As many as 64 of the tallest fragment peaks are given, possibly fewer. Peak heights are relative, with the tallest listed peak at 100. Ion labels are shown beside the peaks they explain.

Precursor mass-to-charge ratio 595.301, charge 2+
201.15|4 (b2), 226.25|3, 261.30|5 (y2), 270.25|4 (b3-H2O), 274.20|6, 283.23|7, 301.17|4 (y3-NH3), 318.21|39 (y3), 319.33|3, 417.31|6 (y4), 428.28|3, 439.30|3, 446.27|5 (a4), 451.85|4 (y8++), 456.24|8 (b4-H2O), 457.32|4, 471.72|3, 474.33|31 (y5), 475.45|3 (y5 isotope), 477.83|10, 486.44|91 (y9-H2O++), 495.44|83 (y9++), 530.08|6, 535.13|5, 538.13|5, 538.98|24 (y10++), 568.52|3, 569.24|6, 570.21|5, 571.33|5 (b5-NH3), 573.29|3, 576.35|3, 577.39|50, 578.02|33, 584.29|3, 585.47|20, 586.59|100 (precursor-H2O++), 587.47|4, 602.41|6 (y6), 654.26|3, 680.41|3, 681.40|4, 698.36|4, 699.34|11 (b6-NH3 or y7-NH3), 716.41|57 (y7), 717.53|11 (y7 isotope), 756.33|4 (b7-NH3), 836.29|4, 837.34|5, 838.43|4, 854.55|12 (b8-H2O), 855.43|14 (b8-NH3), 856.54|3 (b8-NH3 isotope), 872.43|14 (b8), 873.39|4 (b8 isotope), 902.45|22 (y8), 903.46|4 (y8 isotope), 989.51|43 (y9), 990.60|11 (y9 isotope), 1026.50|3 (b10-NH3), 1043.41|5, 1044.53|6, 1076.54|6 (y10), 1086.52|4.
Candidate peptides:
1. LSSWNQGVGNK | 0.99
Calculated monoisotopic mass: 1188.5887 Da | Share of listed intensity explained: 74% | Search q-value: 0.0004 | Measured neutral mass: 1188.587 Da

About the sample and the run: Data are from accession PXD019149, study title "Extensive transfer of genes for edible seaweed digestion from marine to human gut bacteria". The sample comes from Bacteroides thetaiotaomicron. The protease here was trypsin. Instrument: LTQ Orbitrap Classic; fragmentation: CID. Expect fragment mass errors of up to 0.5 m/z.